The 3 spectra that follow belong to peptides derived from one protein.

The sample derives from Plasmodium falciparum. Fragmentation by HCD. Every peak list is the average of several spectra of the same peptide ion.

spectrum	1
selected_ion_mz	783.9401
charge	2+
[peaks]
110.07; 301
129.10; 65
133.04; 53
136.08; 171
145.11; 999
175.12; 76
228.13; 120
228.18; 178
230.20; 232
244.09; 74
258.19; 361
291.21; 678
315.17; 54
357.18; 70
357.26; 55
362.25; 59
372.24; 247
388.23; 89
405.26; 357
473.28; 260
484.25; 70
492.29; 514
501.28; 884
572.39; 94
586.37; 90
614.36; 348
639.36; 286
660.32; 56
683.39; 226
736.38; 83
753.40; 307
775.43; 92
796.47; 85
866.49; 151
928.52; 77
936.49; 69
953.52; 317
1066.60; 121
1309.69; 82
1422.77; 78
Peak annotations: 145.11 = tag ion, 228.13 = int(LN), 230.20 = a1, 244.09 = int(NE), 258.19 = b1, 291.21 = y1, 315.17 = int(SLN), 357.18 = int(NEL), 372.24 = b2, 388.23 = y2-NH3, 405.26 = y2, 473.28 = a3, 484.25 = b3-NH3, 492.29 = y3, 501.28 = b3, 586.37 = a4, 614.36 = b4, 639.36 = y4, 683.39 = b5-H2O, 736.38 = y5-NH3, 753.40 = y5, 775.43 = precursor-NH3++, 796.47 = b6-H2O, 866.49 = y6, 928.52 = b7, 936.49 = y7-NH3, 953.52 = y7, 1066.60 = y8, 1309.69 = y10
Ranked matches:
- (itraq4)-LNELSLNFSNK(itraq4) (very strong)

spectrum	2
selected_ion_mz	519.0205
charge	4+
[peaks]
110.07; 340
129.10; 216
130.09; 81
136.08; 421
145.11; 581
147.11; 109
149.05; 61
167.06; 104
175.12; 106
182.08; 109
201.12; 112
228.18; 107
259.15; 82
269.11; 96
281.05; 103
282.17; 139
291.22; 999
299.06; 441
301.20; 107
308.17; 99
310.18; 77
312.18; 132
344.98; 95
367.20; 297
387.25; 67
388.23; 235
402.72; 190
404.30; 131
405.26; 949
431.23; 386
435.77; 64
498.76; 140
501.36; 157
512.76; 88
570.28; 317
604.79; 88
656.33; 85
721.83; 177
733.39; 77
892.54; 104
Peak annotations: 110.07 = Imm-H, 136.08 = Imm-Y, 145.11 = tag ion, 201.12 = int(LS), 282.17 = b1, 291.22 = y1, 310.18 = b4++, 367.20 = b5++, 387.25 = y2-H2O, 388.23 = y2-NH3, 402.72 = b6++, 405.26 = y2, 431.23 = b7++, 512.76 = b8++, 570.28 = b9++, 604.79 = b10-H2O++, 721.83 = b12++, 733.39 = b5
Ranked matches:
- (itraq4)-HLSHNAGYDSTDILNK(itraq4) (very strong)

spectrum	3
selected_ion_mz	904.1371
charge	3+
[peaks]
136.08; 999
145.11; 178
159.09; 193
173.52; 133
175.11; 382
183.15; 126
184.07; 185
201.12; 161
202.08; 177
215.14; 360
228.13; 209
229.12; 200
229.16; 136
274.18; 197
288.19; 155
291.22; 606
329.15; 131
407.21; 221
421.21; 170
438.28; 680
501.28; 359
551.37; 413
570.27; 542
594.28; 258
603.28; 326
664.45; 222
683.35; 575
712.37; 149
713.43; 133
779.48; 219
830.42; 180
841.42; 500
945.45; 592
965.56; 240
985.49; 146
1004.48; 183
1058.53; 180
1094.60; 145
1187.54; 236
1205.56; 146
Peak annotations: 136.08 = Imm-Y, 145.11 = tag ion, 159.09 = Imm-W, 184.07 = int(NS-H2O), 201.12 = int(SI), 202.08 = int(NS), 228.13 = int(VQ), 229.12 = int(DI), 291.22 = y1, 329.15 = int(QAE), 438.28 = y2, 501.28 = b3, 551.37 = y3, 664.45 = y4, 712.37 = b5, 779.48 = y5, 841.42 = b6, 965.56 = y6, 1004.48 = b7, 1094.60 = y7, 1187.54 = b9-H2O, 1205.56 = b9
Ranked matches:
- (itraq4)-IENPNEYNSIVQAEWDIIFK(itraq4) (very strong)

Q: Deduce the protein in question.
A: T-complex protein 1 subunit eta (MAL3P3.6, O77323).

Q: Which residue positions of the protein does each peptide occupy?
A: LNELSLNFSNK (138-148), IENPNEYNSIVQAEWDIIFK (259-278), HLSHNAGYDSTDILNK (450-465).

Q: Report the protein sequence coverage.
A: A total of 47 of 539 residues (9%).